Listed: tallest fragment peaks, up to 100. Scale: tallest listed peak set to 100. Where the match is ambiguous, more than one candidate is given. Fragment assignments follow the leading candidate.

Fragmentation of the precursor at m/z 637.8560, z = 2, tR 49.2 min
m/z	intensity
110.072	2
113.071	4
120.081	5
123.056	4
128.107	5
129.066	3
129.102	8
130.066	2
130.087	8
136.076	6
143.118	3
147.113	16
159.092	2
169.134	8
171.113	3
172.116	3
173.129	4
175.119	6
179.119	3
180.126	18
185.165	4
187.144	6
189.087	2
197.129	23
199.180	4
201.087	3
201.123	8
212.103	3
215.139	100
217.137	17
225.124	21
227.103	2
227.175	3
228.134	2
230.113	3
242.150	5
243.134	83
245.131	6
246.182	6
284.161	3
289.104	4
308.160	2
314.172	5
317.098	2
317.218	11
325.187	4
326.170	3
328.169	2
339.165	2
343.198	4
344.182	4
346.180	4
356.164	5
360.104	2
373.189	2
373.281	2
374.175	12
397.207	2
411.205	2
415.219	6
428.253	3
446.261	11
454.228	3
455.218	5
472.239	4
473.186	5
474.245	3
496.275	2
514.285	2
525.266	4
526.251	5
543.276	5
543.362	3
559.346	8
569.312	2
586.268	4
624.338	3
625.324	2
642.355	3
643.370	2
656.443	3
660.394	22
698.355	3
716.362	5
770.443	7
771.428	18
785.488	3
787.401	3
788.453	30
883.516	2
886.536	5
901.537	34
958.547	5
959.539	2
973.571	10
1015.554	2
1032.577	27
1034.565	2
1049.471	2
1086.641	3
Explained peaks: 147.113 = y1, 246.182 = y2, 317.218 = y3, 446.261 = y4, 559.346 = y5, 660.394 = y6, 788.453 = y7, 901.537 = y8, 1032.577 = y9, 243.134 = b2, 374.175 = b3, 716.362 = b6, 129.102 = y1-H2O, 130.087 = y1-NH3, 428.253 = y4-H2O, 643.370 = y6-NH3, 770.443 = y7-H2O, 771.428 = y7-NH3, 1015.554 = y9-NH3, 225.124 = b2-H2O, 356.164 = b3-H2O, 698.355 = b6-H2O, 215.139 = a2, 346.180 = a3, 143.118 = internal-AV-CO, 171.113 = internal-AV, 201.087 = internal-EA, 212.103 = internal-QT-H2O, 217.137 = internal-LM-CO, 230.113 = internal-QT, 242.150 = internal-IQ, 245.131 = internal-LM, 314.172 = internal-LEA, 325.187 = internal-IQT-H2O, 326.170 = internal-TLE-H2O, 343.198 = internal-IQT, 344.182 = internal-TLE, 373.189 = internal-MIQ, 415.219 = internal-TLEA, 472.239 = internal-QTLE
Best match: [+42.0106]-SLMIQTLEAVK
Est. probability: 0.80
Neutral mass: 1273.697 Da

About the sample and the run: Taxonomy: Homo sapiens. Experimental condition: strain: HEK293T; material: cells; treatment: bait: NME4. The digesting enzyme was trypsin. MS/MS on Q Exactive HF, fragmentation by HCD.